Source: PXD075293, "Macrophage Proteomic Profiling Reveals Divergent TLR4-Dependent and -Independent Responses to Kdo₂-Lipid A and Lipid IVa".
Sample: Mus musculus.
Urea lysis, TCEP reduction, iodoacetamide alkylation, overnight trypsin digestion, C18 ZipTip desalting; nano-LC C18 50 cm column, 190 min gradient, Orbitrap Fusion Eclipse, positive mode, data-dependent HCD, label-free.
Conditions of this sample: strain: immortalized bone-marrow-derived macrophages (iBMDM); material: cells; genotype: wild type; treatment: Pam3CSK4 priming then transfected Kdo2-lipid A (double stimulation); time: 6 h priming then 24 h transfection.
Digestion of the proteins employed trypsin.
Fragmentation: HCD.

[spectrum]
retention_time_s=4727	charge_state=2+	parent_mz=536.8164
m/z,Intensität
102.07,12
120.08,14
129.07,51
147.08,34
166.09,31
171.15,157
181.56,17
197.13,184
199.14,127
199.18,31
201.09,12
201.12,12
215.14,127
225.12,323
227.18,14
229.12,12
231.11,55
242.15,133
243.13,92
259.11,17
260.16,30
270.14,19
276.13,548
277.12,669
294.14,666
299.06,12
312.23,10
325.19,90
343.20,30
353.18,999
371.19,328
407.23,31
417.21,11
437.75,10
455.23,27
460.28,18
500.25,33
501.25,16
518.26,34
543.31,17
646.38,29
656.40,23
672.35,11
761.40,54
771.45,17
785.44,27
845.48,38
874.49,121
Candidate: VVLDSVKLEA
Probability correct: 90%
Molecular formula: C48H85N11O16
Error: +0.6 ppm
Bond coverage: 4 of 9
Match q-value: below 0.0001
Protein: Tubulin-specific chaperone A (Tbca, P48428)
Residues: 99-108
Taxon: Mus musculus
Observed mass: 1071.618 Da
Stretches of unproven order: S5-V6, K7-A10
Annotated peaks:
171.15  a2
199.14  b2
201.09  y2-H2O
312.23  b3
437.75  y8²⁺
460.28  y4
646.38  y6
761.40  y7
874.49  y8